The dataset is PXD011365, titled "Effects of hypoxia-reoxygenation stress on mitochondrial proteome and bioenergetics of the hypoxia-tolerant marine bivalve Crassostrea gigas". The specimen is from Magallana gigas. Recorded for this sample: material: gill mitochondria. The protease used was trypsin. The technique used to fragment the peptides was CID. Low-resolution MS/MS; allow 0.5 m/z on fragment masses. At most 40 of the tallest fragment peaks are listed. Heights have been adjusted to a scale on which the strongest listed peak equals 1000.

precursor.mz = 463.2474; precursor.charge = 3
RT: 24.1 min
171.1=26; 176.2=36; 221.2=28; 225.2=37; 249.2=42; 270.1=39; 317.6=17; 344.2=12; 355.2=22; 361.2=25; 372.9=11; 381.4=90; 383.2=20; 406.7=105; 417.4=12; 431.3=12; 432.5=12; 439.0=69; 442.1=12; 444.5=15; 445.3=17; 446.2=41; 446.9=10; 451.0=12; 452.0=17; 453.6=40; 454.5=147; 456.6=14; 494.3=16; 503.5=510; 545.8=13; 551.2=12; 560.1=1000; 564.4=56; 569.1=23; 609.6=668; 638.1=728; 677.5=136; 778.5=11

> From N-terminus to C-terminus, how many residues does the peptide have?
The peptide has 12 residues.

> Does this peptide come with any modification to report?
No, there is none to report.

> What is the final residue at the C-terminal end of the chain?
Arginine, i.e. R.

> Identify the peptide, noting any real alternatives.
LGVIEDQSNRTR (99%)

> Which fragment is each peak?
b2 = 171.1, b3 = 270.1, a4 = 355.2, y6 2+ = 381.4, b4 = 383.2, y10 3+ = 406.7, y7 2+ = 439.0, y8 2+ = 503.5, y9 2+ = 560.1, y10 2+ = 609.6, y11 2+ = 638.1

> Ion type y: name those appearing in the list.
y6, y7, y8, y9, y10 and y11.